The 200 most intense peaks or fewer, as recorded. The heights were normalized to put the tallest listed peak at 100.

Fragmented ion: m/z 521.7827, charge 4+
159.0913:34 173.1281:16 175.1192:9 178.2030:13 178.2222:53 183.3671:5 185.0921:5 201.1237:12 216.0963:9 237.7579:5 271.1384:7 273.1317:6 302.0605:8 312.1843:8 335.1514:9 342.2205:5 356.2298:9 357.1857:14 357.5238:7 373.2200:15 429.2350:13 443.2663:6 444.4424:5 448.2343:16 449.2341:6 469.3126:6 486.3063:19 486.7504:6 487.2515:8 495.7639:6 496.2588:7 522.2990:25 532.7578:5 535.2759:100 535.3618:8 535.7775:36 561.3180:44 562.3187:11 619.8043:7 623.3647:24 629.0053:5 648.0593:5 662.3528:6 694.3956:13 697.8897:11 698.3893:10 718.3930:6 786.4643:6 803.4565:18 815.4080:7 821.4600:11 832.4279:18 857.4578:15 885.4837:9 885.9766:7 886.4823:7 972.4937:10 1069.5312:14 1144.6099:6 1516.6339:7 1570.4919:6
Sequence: VTNEFVHINNLK[GG]LIC[Carbamidomethyl]R - near certain, 99%
Modified residues: a diglycine remnant of ubiquitin on K12 and carbamidomethylation on C15 | Theoretical neutral mass: 2083.0997 Da | Precursor mass error: +1.0 ppm | Matched intensity: 23% | Cleavages seen: 9 of 15 | Residues whose order the peaks leave open: E4-V6, H7-L11
Peak identities: 561.3180 (y4) | 803.4565 (y5) | 448.2343 (y3) | 173.1281 (a2) | 201.1237 (b2) | 562.3187 (y4+i) | 697.8897 (y10²⁺) | 698.3893 (y10²⁺+i) | 885.4837 (y13²⁺) | 335.1514 (y2) | 175.1192 (y1) | 662.3528 (y15³⁺) | 449.2341 (y3+i) | 469.3126 (int LK[GG]L)

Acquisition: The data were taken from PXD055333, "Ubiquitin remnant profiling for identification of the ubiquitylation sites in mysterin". The sample comes from Homo sapiens. Sample conditions: strain: HEK293T; material: cells; genotype: mysterin wild type overexpression; extract: K-ε-GG ubiquitin remnant peptide enrichment. Digestion enzyme: trypsin. Acquisition details: instrument Orbitrap Fusion Lumos, fragmentation HCD.